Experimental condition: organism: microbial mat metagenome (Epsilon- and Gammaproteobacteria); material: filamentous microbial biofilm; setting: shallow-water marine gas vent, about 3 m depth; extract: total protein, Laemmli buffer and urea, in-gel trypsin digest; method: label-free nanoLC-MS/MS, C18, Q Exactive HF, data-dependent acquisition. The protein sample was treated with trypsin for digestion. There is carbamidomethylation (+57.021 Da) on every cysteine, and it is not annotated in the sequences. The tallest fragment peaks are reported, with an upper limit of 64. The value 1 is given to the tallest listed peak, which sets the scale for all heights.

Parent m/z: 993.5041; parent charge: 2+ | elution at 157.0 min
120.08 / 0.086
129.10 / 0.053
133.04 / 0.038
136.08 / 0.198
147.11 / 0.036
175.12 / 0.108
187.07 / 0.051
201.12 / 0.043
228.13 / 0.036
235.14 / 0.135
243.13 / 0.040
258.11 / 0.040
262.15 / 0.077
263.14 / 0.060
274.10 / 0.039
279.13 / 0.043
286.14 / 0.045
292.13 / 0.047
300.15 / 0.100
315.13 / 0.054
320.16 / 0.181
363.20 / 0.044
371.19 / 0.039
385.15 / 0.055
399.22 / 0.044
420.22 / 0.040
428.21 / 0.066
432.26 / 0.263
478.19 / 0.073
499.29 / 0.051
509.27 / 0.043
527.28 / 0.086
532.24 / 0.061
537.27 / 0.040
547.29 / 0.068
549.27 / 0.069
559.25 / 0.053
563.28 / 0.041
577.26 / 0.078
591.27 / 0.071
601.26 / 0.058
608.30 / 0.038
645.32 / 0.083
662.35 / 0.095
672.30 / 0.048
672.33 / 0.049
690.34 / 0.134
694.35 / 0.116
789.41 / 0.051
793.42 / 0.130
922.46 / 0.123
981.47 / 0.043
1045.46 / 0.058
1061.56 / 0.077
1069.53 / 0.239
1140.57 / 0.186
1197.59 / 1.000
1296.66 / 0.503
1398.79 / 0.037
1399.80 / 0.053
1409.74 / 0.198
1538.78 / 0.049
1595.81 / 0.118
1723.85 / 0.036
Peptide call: VYGAGELVGAFEVFDAVSR
Confidence: 99%
Mods: none | Formula: C91H136N22O28 | Intensity explained: 78% | Neutral mass: 1984.994 Da
Fragment matches:
175.12,y1
262.15,y2
432.26,y4
547.29,y5
694.35,y6
793.42,y7
922.46,y8
1069.53,y9
1140.57,y10
1197.59,y11
1296.66,y12
1409.74,y13
1538.78,y14
1595.81,y15
1723.85,y17
263.14,b2
320.16,b3
577.26,b6
690.34,b7
789.41,b8
559.25,b6-H2O
672.33,b7-H2O
235.14,a2
549.27,a6
662.35,a7
187.07,internal GE
228.13,internal VGA
243.13,internal EL
258.11,internal AGE
286.14,internal DAV
292.13,internal YGA
300.15,internal GEL
315.13,internal GAGE
371.19,internal AGEL
399.22,internal GELV
120.08,imm(F)
136.08,imm(Y)